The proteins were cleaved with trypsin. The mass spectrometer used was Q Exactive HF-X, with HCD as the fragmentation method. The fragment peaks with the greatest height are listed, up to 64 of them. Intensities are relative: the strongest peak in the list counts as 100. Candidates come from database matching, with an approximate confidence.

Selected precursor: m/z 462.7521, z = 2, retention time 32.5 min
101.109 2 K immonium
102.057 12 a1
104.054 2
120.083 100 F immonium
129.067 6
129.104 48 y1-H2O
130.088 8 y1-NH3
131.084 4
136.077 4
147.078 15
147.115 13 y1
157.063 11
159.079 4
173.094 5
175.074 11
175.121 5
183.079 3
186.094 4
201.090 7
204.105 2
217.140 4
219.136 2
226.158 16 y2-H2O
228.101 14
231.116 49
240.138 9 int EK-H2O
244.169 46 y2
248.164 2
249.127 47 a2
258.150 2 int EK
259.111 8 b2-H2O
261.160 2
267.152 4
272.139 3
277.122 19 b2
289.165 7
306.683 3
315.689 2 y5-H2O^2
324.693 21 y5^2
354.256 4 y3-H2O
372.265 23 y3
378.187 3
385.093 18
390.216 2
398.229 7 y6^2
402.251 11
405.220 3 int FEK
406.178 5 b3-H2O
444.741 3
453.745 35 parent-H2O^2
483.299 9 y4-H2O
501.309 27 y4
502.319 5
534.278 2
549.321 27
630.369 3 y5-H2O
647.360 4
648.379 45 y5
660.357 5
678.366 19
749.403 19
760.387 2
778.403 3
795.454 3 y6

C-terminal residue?
Lysine, symbol K.

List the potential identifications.
- EFFEKPK, near certain, 99%